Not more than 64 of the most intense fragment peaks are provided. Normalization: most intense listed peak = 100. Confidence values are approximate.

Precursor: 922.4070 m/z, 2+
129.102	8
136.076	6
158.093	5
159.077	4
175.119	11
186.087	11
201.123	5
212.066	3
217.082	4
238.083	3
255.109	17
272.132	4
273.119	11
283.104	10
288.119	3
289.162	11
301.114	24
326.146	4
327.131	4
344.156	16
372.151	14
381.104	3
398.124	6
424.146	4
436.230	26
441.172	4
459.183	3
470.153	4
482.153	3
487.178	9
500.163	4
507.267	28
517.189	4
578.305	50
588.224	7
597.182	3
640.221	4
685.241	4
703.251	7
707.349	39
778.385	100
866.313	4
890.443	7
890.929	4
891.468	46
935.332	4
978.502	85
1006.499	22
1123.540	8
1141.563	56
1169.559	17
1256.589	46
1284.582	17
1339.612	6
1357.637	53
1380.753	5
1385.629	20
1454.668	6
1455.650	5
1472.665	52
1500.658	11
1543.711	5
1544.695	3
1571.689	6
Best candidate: unidentified
Observed mass: 1842.799 Da

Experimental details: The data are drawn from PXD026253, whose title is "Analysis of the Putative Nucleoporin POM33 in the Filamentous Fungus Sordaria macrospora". The sample under study is from Sordaria macrospora. The study asks which proteins interact with the putative nucleoporin POM33 in Sordaria macrospora, and whether it anchors the STRIPAK complex. TagRFP-T pulldowns from a POM33-TagRFP-T complemented deletion strain were compared with a free TagRFP-T control strain, with three biological replicates in two independent experiments, followed by label-free quantification. Sample conditions: material: mycelium; medium: biomalt maize medium (BMM), liquid; time: 3 days growth; extract: anti-TagRFP-T pulldown, in-gel tryptic digest. The sample was digested using trypsin. Instrument = Q Exactive HF. Multiply charged fragments may be listed at their singly charged m/z, since the data were charge-deconvoluted.